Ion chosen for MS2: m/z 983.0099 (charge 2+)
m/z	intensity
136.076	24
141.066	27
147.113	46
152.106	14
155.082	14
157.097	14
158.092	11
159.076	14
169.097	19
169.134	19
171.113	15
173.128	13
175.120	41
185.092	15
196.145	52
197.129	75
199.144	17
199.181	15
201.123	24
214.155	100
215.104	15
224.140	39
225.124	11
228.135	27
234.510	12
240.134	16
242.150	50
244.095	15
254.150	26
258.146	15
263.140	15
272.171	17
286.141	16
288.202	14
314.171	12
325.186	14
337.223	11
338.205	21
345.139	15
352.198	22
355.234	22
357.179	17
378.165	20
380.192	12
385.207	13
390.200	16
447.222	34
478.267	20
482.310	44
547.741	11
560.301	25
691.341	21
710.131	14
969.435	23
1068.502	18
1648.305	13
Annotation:
147.113 y1
390.200 y3
447.222 y4
560.301 y5
691.341 y6
969.435 y8
1068.502 y9
242.150 b2
355.234 b3
258.146 y2-H2O
224.140 b2-H2O
225.124 b2-NH3
337.223 b3-H2O
338.205 b3-NH3
214.155 a2
286.141 internal ADV
314.171 internal DVV
345.139 internal GTAD
378.165 internal VYD
385.207 internal ADVV
136.076 imm(Y)
Call: QLLGTADVVVYDMLGNEK
Certainty: near certain, 99%
Elemental formula: C86H141N21O29S; Theoretical neutral mass: 1963.9925 Da; Explained intensity: 43%; Bond coverage: 9 of 17; Protein match: adenylate kinase (CHLRE_06g249900v5, A8HYW3); Position in protein: 63-80; Measured neutral mass: 1964.005 Da; Order taken from the database: Q1-L2, G4-V9, Y11-D12, N16-E17

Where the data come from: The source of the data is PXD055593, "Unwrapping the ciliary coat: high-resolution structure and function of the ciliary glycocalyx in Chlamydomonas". The sample comes from Chlamydomonas reinhardtii. Protease used: trypsin. The fragmentation method was HCD, and the measurements were made on Q Exactive HF.